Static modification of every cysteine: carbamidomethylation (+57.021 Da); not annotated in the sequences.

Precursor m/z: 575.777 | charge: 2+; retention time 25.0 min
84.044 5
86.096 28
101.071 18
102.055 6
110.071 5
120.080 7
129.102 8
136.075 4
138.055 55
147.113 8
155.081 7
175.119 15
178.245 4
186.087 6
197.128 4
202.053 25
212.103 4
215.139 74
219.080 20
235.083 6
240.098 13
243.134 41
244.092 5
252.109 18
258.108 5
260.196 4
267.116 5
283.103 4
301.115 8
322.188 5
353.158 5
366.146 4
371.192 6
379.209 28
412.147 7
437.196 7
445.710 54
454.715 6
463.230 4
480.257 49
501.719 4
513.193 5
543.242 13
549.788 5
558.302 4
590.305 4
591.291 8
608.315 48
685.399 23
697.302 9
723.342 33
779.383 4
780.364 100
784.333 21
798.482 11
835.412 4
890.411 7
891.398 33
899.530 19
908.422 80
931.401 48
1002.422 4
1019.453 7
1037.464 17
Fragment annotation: 175.119 y1, 322.188 y2, 379.209 y3, 480.257 y4, 608.315 y5, 723.342 y6, 780.364 y7, 908.422 y8, 454.715 y8^2, 1037.464 y9, 243.134 b2, 371.192 b3, 543.242 b5, 463.230 y4-NH3, 590.305 y5-H2O, 591.291 y5-NH3, 890.411 y8-H2O, 891.398 y8-NH3, 445.710 y8-H2O^2, 1019.453 y9-H2O, 215.139 a2, 186.087 internal-QG, 240.098 internal-EQ-H2O, 244.092 internal-N(deam)Q, 258.108 internal-EQ, 301.115 internal-QGN(deam), 84.044 imm(E-H2O), 86.096 imm(L/I), 101.071 imm(Q), 102.055 imm(E), 120.080 imm(F)
Best candidate: LEQGN(deam)QTGFR - 0.99
PTMs: deamidation on N5
Intensity explained: 67%
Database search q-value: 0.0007

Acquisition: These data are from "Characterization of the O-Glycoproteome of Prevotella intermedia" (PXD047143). The sample was taken from Prevotella intermedia ATCC 25611 = DSM 20706. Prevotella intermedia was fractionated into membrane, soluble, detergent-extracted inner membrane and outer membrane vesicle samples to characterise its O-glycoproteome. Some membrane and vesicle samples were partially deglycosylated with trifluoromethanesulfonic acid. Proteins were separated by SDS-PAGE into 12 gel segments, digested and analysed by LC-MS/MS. Sample details: strain: ATCC 25611. Proteins were digested with trypsin. The data come from Orbitrap Fusion Lumos.